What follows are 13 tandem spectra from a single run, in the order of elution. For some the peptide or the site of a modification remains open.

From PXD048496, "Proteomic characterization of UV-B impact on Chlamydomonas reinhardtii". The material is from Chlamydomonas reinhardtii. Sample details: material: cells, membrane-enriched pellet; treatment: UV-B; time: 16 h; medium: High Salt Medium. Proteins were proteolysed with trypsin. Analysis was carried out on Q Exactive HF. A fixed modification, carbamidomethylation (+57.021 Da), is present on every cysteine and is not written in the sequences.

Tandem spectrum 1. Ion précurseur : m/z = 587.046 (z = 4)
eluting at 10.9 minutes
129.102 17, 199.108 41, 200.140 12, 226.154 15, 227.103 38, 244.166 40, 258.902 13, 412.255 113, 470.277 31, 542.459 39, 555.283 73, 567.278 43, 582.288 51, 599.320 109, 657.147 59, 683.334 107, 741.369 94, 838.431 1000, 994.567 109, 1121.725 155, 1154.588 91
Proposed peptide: AKQAAEPKEEAQPEPEEAPAPK
Match confidence: 0.90
Close rivals: nothing close
Calculated mass: 2344.1547 Da
Cleavages seen: 7 of 21
Neutral mass: 2344.155 Da
Fragment ions:
* 129.102 = y1-H2O
* 199.108 = int. EP-CO
* 200.140 = b2
* 226.154 = y2-H2O
* 227.103 = int. EP
* 244.166 = y2
* 412.255 = y4
* 470.277 = b5
* 582.288 = b6-NH3
* 599.320 = b6
* 683.334 = int. PKEEAQ
* 741.369 = y7
* 838.431 = y8

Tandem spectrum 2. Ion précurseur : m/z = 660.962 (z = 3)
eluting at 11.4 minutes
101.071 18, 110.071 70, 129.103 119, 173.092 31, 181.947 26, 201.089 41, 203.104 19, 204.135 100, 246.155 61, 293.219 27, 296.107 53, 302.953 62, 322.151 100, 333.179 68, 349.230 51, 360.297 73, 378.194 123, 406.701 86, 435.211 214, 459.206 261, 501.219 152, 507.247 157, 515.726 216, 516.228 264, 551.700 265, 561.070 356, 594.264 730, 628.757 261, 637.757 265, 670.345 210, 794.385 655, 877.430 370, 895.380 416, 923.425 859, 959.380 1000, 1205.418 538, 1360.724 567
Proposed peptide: [+42.0106]-AHAHHTM[+15.9949]DVESLSSSEGK
Match confidence: 0.99
Close rivals: nothing close
Calculated mass: 1979.8643 Da
Cleavages seen: 10 of 17
Neutral mass: 1979.864 Da
Fragment ions:
* 110.071 = Imm-H
* 129.103 = y1-H2O
* 204.135 = y2
* 322.151 = b3
* 333.179 = y3
* 459.206 = b4
* 507.247 = y5
* 594.264 = y6
* 628.757 = b11-H2O++
* 637.757 = b11++
* 794.385 = y8
* 895.380 = b8-CH4SO
* 923.425 = y9
* 959.380 = b8

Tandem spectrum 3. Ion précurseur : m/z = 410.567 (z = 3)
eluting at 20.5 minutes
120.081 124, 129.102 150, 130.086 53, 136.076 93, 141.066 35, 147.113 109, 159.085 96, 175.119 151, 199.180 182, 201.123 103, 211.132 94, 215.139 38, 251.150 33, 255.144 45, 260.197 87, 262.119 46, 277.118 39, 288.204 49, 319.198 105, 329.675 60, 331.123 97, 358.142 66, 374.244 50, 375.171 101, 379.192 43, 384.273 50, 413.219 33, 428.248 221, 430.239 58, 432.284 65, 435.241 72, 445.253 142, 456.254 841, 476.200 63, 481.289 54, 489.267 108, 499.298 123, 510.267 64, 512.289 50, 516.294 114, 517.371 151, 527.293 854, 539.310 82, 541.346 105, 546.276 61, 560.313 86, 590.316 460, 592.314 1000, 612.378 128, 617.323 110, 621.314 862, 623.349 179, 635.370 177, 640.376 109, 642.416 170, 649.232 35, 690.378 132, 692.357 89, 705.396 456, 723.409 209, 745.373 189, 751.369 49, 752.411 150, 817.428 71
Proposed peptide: ARLDALTDNIK
Match confidence: 0.99
Close rivals: nothing close
Calculated mass: 1228.6776 Da
Cleavages seen: 7 of 10
Neutral mass: 1228.679 Da
Fragment ions:
* 129.102 = y1-H2O
* 130.086 = y1-NH3
* 147.113 = y1
* 255.144 = b5-H2O++
* 260.197 = y2
* 331.123 = int. TDN
* 374.244 = y3
* 456.254 = b4
* 489.267 = y4
* 499.298 = a5
* 510.267 = b5-NH3
* 527.293 = b5
* 590.316 = y5
* 623.349 = b6-NH3
* 640.376 = b6
* 723.409 = b7-H2O

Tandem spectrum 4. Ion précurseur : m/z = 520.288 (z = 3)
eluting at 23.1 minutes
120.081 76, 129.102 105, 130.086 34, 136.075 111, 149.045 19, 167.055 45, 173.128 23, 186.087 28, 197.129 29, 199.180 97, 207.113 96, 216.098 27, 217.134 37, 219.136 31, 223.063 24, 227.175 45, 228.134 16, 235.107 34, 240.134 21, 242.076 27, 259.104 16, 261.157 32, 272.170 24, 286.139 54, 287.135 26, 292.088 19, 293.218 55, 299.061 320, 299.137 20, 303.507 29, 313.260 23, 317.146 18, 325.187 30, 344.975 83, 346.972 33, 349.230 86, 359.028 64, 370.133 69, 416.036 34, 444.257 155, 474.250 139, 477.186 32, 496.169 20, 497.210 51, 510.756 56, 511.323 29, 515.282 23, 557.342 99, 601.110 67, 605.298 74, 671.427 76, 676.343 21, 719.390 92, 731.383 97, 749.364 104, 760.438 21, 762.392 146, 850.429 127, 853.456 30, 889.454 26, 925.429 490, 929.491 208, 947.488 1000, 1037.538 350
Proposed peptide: ILVANTPMDTDKIK
Match confidence: 0.90
Close rivals: nothing close
Calculated mass: 1557.8436 Da
Cleavages seen: 5 of 13
Neutral mass: 1557.842 Da
Fragment ions:
* 129.102 = y1-H2O
* 130.086 = y1-NH3
* 199.180 = a2
* 227.175 = b2
* 287.135 = int. ANT
* 474.250 = y8++
* 511.323 = b5
* 719.390 = y6
* 850.429 = y7
* 929.491 = y8-H2O
* 947.488 = y8

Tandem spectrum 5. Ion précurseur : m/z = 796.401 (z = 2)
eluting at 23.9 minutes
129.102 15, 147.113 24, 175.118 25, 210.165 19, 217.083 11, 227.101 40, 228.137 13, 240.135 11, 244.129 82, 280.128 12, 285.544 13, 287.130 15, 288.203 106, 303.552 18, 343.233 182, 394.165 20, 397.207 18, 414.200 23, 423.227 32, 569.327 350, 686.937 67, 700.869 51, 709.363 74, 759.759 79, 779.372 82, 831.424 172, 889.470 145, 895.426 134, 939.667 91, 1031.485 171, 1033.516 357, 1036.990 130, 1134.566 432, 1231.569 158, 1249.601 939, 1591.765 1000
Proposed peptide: SGVVDTGSGGSVVSDIR
Match confidence: 0.90
Close rivals: nothing close
Calculated mass: 1590.7849 Da
Cleavages seen: 7 of 16
Neutral mass: 1590.787 Da
Fragment ions:
* 175.118 = y1
* 217.083 = int. DT
* 244.129 = b3
* 288.203 = y2
* 889.470 = y9
* 1033.516 = y11
* 1134.566 = y12
* 1231.569 = y13-H2O
* 1249.601 = y13

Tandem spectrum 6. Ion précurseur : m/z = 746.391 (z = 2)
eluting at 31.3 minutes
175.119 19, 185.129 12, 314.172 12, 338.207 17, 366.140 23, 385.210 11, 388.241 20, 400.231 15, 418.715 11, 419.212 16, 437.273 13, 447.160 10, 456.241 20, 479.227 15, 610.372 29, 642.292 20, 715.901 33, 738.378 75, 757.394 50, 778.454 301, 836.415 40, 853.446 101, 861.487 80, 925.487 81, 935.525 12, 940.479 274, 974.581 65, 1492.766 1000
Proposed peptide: [-17.0265]-QLLVDSPPACRPR
Match confidence: 0.90
Close rivals: nothing close
Calculated mass: 1490.7664 Da
Cleavages seen: 5 of 12
Neutral mass: 1490.767 Da
Fragment ions:
* 175.119 = y1
* 338.207 = b3
* 418.715 = y7-NH3++
* 437.273 = b4
* 836.415 = y7-NH3
* 853.446 = y7
* 940.479 = y8

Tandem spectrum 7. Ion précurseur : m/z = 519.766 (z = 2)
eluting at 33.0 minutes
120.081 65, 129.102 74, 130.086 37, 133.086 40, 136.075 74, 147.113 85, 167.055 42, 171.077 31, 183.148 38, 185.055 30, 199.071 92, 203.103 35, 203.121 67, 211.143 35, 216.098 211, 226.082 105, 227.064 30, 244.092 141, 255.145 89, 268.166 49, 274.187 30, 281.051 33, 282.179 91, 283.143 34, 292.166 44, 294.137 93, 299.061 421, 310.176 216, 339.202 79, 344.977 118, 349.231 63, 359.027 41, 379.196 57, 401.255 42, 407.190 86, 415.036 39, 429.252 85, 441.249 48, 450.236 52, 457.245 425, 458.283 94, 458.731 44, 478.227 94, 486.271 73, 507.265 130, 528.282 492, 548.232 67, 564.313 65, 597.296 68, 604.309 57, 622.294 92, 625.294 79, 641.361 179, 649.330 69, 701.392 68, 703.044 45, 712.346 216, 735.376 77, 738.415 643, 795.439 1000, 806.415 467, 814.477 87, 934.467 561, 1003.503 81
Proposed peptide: NEGPLAFYK
Match confidence: 0.99
Close rivals: nothing close
Calculated mass: 1037.5182 Da
Cleavages seen: 7 of 8
Neutral mass: 1037.517 Da
Fragment ions:
* 120.081 = Imm-F
* 129.102 = y1-H2O
* 130.086 = y1-NH3
* 136.075 = Imm-Y
* 147.113 = y1
* 183.148 = int. PL-CO
* 211.143 = int. PL
* 216.098 = a2
* 226.082 = b2-H2O
* 227.064 = b2-NH3
* 244.092 = b2
* 268.166 = int. GPL
* 282.179 = int. PLA
* 292.166 = y2-H2O
* 310.176 = y2
* 339.202 = int. GPLA
* 429.252 = int. PLAF
* 457.245 = y3
* 528.282 = y4
* 641.361 = y5
* 738.415 = y6
* 795.439 = y7

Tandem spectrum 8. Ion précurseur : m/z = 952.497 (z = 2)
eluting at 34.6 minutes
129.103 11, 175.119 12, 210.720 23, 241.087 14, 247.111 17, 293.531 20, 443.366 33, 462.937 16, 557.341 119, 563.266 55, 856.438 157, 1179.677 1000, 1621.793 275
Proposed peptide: YSEM[+15.9949]VVPILSPDPAKNK
Match confidence: 0.60
Close rivals: nothing close
Neutral mass: 1902.979 Da
Fragment ions:
* 129.103 = y1-H2O
* 247.111 = int. M[+15.9949]V
* 557.341 = y5
* 856.438 = y8
* 1179.677 = y11

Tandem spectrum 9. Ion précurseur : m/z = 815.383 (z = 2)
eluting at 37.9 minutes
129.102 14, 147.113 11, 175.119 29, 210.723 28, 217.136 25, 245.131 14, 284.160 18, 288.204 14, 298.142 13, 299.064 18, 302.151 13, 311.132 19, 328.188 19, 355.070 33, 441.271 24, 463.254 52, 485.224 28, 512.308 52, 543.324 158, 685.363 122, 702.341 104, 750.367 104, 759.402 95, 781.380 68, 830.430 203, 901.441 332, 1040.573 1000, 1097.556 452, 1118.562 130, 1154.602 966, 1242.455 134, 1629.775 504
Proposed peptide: AMSGEGPVSEYAYIR
Match confidence: 0.90
Close rivals: nothing close
Calculated mass: 1628.7505 Da
Cleavages seen: 6 of 14
Neutral mass: 1628.751 Da
Fragment ions:
* 175.119 = y1
* 284.160 = int. PVS
* 288.204 = y2
* 685.363 = y5
* 901.441 = y7
* 1097.556 = y9
* 1154.602 = y10

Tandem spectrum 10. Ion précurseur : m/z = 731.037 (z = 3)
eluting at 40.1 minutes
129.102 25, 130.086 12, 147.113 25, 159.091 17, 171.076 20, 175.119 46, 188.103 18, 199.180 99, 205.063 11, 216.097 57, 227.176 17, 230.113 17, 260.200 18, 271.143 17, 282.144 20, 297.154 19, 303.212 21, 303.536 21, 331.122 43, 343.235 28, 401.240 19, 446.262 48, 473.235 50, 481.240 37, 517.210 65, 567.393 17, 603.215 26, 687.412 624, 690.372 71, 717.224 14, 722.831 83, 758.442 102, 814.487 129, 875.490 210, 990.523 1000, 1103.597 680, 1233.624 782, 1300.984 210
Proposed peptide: NTDWVGTSNLIDSTPSTVKR
Match confidence: 0.90
Close rivals: nothing close
Calculated mass: 2190.0917 Da
Cleavages seen: 9 of 19
Neutral mass: 2190.089 Da
Fragment ions:
* 159.091 = Imm-W
* 175.119 = y1
* 188.103 = a2
* 199.180 = int. LI-CO
* 216.097 = b2
* 227.176 = int. LI
* 303.212 = y2
* 331.122 = b3
* 517.210 = b4
* 687.412 = y6
* 875.490 = y8
* 990.523 = y9
* 1103.597 = y10

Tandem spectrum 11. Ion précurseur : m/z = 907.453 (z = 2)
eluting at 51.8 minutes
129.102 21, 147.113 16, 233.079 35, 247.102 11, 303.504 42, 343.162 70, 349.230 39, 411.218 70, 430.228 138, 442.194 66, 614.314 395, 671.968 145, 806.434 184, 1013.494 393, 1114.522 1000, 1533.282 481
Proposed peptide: VGADLMLTGLNDPSPDAK
Match confidence: 0.90
Close rivals: nothing close
Calculated mass: 1812.8928 Da
Cleavages seen: 6 of 17
Neutral mass: 1812.891 Da
Fragment ions:
* 129.102 = a2
* 147.113 = y1
* 343.162 = b4
* 430.228 = y4
* 614.314 = y6
* 1013.494 = y10
* 1114.522 = y11

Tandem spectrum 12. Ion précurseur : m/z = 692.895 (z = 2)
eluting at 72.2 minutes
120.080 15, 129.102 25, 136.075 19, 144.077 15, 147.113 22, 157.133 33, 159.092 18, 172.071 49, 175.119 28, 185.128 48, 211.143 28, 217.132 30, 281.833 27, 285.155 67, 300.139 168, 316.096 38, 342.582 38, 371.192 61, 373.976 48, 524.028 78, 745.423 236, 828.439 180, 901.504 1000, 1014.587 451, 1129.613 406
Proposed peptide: ALADLGVEVLTGAR
Match confidence: 0.90
Close rivals: nothing close
Calculated mass: 1383.7722 Da
Cleavages seen: 6 of 13
Neutral mass: 1383.775 Da
Fragment ions:
* 157.133 = a2
* 175.119 = y1
* 185.128 = b2
* 371.192 = b4
* 745.423 = y7
* 901.504 = y9
* 1014.587 = y10
* 1129.613 = y11

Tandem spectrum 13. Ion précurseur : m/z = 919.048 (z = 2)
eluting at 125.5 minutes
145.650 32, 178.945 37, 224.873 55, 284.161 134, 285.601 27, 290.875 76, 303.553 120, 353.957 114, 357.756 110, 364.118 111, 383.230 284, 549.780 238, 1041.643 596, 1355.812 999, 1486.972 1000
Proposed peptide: [+42.0106]-AGIVVGSVAGAGLTLLIQR
Match confidence: 0.60
Close rivals: nothing close
Neutral mass: 1836.081 Da
Fragment ions:
* 284.161 = b3
* 383.230 = b4
* 1041.643 = y10
* 1355.812 = y14